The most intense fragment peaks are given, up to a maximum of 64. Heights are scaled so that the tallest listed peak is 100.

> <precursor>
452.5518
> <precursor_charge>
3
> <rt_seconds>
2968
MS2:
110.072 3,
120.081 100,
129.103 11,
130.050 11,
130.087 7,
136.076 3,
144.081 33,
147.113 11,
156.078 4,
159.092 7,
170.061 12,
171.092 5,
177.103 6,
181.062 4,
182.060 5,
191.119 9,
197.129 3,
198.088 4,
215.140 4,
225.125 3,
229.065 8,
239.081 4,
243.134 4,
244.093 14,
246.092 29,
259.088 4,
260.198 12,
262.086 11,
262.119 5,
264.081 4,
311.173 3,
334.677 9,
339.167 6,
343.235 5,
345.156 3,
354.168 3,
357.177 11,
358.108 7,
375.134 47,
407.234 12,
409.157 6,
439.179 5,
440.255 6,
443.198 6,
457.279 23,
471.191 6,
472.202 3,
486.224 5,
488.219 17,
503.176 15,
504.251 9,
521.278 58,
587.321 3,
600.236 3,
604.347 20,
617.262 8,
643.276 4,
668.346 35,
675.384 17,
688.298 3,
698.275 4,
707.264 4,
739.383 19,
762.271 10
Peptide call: MNELEAFNM(+15.99)LK
Estimated probability: 0.99
Mods: oxidation on M9 | Molecular formula: C58H94N14O19S2 | Error: +5.5 ppm | Intensity explained: 74% | Cleavages seen: 9 of 10 | Protein's organism: Homo sapiens | Stretches of unproven order: M1-N2
Labelled peaks:
ion	m/z
Imm-F	120.081
y1-H2O	129.103
y1-NH3	130.087
y1	147.113
int EL-CO	215.140
int EL-H2O	225.125
b2-NH3	229.065
int EL	243.134
int NE	244.093
b2	246.092
y2	260.198
int NM(+15.99)	262.086
int FN	262.119
y5²⁺	334.677
int NEL-H2O	339.167
y3-CH4SO	343.235
int NEL	357.177
b3-NH3	358.108
b3	375.134
y3	407.234
int FNM(+15.99)	409.157
y4-CH4SO	457.279
b4-NH3	471.191
int NELE	486.224
b4	488.219
y4-NH3	504.251
y4	521.278
b5-NH3	600.236
y5-CH4SO	604.347
b5	617.262
y5	668.346
y6-CH4SO	675.384
b6	688.298
y6	739.383

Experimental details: The biological material was derived from Homo sapiens. Digested with trypsin. Fragmentation: HCD.